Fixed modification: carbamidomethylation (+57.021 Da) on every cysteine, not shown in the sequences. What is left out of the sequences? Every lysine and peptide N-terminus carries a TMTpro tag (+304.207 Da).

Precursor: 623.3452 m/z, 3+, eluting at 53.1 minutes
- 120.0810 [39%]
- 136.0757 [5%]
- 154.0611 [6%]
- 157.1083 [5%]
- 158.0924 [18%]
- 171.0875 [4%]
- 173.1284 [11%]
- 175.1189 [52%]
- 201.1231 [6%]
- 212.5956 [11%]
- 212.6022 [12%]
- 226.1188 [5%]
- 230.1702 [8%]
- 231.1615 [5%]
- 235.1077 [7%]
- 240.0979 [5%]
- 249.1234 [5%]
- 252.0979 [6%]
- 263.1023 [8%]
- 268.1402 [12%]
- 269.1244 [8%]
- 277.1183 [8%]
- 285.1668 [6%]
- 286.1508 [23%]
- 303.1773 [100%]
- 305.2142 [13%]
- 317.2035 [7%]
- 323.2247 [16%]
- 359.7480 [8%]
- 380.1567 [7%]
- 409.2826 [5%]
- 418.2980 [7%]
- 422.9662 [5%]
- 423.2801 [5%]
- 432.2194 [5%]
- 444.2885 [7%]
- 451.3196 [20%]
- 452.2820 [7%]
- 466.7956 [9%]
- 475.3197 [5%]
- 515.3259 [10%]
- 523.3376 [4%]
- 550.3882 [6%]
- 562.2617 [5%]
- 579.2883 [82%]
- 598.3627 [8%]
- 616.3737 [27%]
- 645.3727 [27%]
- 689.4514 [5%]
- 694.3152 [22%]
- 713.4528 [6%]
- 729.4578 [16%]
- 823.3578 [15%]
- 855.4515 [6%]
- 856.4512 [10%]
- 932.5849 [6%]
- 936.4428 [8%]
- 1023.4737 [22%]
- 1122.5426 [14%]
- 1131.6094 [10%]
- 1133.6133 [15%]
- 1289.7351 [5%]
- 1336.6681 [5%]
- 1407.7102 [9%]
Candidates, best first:
#1 RATIVSLEDFEQR [firm, 99%]
PTMs: only the fixed ones
Formula: C75[13C]7H135N21[15N]2O26
Monoisotopic mass: 1867.0124 Da
Mass error: +0.7 ppm
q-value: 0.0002
Observed mass: 1867.014 Da
Order not shown by the fragments: none
Labelled peaks:
303.1773,y2
579.2883,y4
175.1189,y1
120.0810,Imm-F
616.3737,b3-NH3
645.3727,b9++
286.1508,y2-NH3
1023.4737,y8
694.3152,y5
158.0924,y1-NH3
729.4578,b4-NH3
823.3578,y6
1122.5426,y9
305.2142,intact tag
173.1284,SL-CO internal
515.3259,b2-NH3
466.7956,b6++
1407.7102,y12
263.1023,DF internal
936.4428,y7
277.1183,FE internal
235.1077,DF-CO internal
317.2035,b3++
285.1668,y2-H2O
932.5849,b6
201.1231,SL internal
562.2617,y4-NH3
1289.7351,b9
1336.6681,y11
231.1615,b1++
432.2194,y3
157.1083,y1-H2O
249.1234,FE-CO internal
423.2801,b5++
523.3376,b7++

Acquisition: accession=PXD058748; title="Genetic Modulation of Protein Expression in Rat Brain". Taxonomy: Rattus norvegicus. Recorded for this sample: material: whole brain. The proteins underwent trypsin digestion. Mass spectrometer: Orbitrap Fusion. Fragmentation method: HCD.